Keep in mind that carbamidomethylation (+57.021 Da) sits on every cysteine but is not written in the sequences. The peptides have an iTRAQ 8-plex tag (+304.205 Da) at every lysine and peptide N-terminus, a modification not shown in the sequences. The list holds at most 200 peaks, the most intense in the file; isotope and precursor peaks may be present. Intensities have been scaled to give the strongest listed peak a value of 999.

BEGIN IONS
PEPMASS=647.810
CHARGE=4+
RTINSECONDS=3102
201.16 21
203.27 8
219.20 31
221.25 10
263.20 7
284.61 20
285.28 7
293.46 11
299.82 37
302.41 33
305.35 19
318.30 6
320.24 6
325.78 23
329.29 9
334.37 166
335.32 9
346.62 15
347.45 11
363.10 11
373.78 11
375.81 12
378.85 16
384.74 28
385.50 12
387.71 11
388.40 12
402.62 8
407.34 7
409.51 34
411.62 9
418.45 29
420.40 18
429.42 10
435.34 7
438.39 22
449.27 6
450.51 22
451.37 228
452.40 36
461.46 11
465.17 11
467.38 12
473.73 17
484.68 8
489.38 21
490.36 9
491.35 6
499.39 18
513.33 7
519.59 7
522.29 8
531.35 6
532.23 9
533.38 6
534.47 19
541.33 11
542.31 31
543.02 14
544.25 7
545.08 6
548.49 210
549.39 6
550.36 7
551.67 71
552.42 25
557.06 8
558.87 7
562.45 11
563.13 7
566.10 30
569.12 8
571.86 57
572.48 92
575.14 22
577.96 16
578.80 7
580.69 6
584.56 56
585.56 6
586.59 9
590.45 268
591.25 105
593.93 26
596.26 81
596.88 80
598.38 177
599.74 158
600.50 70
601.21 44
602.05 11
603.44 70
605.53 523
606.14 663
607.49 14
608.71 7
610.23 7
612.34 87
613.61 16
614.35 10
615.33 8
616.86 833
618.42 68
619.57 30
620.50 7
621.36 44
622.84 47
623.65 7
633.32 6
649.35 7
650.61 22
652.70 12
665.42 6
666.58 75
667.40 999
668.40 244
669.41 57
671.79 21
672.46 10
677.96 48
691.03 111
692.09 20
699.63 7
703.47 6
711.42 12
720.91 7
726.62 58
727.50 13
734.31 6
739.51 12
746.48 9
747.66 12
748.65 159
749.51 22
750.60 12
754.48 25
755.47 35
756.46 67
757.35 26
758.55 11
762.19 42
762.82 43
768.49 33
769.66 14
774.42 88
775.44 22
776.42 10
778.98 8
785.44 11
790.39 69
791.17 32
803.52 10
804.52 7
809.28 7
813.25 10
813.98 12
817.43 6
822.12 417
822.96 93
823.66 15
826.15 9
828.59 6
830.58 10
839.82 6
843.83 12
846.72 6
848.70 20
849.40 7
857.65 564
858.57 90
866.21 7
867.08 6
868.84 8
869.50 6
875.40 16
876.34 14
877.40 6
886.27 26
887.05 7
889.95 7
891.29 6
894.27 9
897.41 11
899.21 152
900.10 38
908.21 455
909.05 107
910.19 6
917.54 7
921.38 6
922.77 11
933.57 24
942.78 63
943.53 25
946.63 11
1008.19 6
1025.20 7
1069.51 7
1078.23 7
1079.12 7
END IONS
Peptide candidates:
1) LAEQAERYDDM[+15.9949]ATCM[+31.9898]K (0.90)
Elemental formula: C92[13C]14H174N28[15N]2O38S3
Calculated mass: 2587.2178 Da
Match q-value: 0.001
Protein: 14-3-3 protein theta (Ywhaq, P68255)
Observed mass: 2587.211 Da
Residues the ladder does not order: L1-A2, Q4-E6, R7-D9, M11-A12, C14-M15
What each peak is: 451.37: y1; 774.42: y3; 548.49: y10 3+; 489.38: b2; 618.42: b3; 691.03: b9 2+; 748.65: b10 2+; 857.65: b12 2+; 908.21: b13 2+; 596.26: y2-H2O; 899.21: b13-H2O 2+; 590.45: a3; 822.12: b11 2+ or y10 2+; 452.40: y1 iso1; 490.36: b2 iso1; 619.57: b3 iso1; 775.44: y3 iso1

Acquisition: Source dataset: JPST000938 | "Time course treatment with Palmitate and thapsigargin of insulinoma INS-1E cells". Sample organism: Rattus rattus. Sample details: material: INS-1E insulinoma cells; strain: INS-1E. Proteins were proteolysed with trypsin. The fragmentation method was CID, and the measurements were made on LTQ Orbitrap Velos. Fragment m/z values are accurate only to about 0.5.